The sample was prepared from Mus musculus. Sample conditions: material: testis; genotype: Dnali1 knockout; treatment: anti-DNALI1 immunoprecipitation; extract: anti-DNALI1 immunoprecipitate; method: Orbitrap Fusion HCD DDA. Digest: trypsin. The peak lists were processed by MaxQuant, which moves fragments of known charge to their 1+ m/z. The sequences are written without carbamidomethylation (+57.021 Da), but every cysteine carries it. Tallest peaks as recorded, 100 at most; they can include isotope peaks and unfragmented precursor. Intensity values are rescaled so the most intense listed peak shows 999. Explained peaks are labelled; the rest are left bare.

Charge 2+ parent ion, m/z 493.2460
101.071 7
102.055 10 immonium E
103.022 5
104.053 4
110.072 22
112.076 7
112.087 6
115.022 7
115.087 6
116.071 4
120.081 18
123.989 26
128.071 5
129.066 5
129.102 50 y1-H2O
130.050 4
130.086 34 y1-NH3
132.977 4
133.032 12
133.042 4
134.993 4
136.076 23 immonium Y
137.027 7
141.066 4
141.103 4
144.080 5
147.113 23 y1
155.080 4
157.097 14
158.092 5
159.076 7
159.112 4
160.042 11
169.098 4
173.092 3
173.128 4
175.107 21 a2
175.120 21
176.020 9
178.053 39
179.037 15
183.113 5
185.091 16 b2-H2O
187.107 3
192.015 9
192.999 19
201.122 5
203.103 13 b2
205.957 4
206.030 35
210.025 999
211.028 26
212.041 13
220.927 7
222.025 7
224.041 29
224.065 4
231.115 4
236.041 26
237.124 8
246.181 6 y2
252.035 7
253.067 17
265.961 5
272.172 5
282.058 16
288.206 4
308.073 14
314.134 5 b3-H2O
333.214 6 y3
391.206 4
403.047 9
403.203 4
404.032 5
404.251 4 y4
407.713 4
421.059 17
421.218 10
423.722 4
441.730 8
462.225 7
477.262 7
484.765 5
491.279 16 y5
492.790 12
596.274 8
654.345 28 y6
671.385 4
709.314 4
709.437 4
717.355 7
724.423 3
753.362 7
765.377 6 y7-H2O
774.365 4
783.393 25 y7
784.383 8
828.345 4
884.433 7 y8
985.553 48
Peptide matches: {"TTEYSASVK": "90%"}
PTMs: none
Formula: C42H68N10O17
Calculated monoisotopic mass: 984.4764 Da
Intensity explained: 14%
Bond coverage: 8 of 8
Termini: one end was not made by the enzyme